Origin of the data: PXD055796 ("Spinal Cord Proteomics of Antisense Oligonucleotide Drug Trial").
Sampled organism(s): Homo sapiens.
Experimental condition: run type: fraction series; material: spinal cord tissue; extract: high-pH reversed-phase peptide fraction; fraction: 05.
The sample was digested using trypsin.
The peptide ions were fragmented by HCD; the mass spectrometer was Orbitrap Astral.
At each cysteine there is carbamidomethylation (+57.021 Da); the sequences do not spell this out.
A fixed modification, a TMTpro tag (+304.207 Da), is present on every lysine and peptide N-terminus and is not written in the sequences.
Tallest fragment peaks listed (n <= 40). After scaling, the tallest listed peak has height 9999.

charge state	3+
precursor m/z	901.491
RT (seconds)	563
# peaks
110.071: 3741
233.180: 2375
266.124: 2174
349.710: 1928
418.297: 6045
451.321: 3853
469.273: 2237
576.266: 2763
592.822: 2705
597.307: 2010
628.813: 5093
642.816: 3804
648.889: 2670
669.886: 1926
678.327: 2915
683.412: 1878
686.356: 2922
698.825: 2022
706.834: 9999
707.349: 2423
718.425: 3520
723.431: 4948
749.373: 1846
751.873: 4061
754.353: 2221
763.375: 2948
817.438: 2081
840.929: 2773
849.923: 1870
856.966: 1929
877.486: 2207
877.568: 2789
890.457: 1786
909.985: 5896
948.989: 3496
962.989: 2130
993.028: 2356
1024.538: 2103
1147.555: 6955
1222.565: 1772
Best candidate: LWNPGCDHAGIATQVVVEK
Match probability: 99%
Modified residues: only the fixed ones; Formula: C108[13C]14H194N28[15N]4O34S; Monoisotopic mass: 2701.4507 Da; Explained intensity: 43%; Bonds covered: 10 of 18; Species: Homo sapiens; Termini: one end was not made by the enzyme; Residues the ladder does not order: W2-N3, P4-D7, A12-Q14, V16-E18
Annotation: 110.07: immonium H; 266.12: int. HAG; 418.30: b1; 451.32: y1; 642.82: b8 2+; 678.33: b9 2+; 706.83: b10 2+; 718.43: b3; 763.38: b11 2+; 877.57: y5; 962.99: b15 2+; 993.03: y16 2+; 1147.56: b7